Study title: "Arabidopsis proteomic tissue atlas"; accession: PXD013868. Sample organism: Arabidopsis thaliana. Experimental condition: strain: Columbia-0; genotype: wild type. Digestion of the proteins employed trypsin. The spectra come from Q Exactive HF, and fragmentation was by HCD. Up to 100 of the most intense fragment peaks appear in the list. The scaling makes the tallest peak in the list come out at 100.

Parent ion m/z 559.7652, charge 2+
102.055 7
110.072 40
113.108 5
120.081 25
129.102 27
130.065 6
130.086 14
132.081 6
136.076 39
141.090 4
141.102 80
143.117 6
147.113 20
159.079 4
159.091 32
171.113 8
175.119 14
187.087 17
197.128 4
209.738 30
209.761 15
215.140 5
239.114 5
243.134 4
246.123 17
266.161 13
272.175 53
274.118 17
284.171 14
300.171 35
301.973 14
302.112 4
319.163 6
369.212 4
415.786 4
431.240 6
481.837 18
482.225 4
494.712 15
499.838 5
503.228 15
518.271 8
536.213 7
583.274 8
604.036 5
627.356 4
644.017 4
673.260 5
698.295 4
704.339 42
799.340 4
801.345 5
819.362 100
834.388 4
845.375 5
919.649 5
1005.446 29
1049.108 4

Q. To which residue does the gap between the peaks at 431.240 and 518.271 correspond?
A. The distance between the peaks is 87.031, which fits the residue mass of serine (S), 87.032.

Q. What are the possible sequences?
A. IWDGESFHK
Match confidence: 99%

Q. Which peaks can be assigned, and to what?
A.
y1 147.113
y2 284.171
y3 431.240
y4 518.271
y6 704.339
y7 819.362
y8 1005.446
y8++ 503.228
b2 300.171
y1-H2O 129.102
y1-NH3 130.086
y2-H2O 266.161
y7-H2O 801.345
y8-NH3++ 494.712
a2 272.175
internal WD-CO 274.118
internal WD 302.112
immonium E 102.055
immonium H 110.072
immonium F 120.081
immonium W 159.091

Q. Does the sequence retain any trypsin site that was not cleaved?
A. None were missed.